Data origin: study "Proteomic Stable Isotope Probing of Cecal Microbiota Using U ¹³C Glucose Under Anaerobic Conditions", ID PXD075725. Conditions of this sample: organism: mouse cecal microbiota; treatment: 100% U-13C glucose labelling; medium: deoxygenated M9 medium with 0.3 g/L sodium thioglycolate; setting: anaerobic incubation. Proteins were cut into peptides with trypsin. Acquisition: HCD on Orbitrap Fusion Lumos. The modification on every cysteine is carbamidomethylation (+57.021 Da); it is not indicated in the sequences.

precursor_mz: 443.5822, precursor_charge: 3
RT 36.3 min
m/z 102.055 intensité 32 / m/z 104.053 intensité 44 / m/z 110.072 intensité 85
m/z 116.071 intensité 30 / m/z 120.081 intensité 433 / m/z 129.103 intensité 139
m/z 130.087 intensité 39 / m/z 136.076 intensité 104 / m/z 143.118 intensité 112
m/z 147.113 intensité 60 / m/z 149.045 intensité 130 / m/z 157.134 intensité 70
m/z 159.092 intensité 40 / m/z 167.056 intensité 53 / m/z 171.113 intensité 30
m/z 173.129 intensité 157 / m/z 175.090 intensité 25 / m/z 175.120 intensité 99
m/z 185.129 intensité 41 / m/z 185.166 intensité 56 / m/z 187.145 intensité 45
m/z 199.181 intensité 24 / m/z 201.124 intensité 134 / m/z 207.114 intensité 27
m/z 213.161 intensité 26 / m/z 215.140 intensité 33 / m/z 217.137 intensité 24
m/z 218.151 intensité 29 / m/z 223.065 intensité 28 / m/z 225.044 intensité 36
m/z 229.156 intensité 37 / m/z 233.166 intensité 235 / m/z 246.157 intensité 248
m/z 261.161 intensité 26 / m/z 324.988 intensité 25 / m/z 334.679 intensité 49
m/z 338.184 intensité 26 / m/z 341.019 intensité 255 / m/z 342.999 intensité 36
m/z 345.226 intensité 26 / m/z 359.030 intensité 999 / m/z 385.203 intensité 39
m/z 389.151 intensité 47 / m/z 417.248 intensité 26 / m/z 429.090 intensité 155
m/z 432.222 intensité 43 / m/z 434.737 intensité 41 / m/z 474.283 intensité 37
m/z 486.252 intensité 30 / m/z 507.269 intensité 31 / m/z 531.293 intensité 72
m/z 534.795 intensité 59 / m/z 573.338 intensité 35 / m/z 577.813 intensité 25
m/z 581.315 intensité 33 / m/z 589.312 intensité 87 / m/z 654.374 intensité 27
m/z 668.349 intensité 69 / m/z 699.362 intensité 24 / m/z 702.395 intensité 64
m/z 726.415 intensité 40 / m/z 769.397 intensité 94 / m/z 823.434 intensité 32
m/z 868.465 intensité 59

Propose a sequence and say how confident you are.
{"FISIVTHVADAR": 0.99}

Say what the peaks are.
110.072 is imm H, 120.081 is imm F, 175.120 is y1, 233.166 is a2, 246.157 is y2, 261.161 is b2, 334.679 is y6^2, 338.184 is int. VTH, 385.203 is y7^2, 432.222 is y4, 434.737 is y8^2, 531.293 is y5, 534.795 is y10^2, 577.813 is b11^2, 668.349 is y6, 769.397 is y7, 868.465 is y8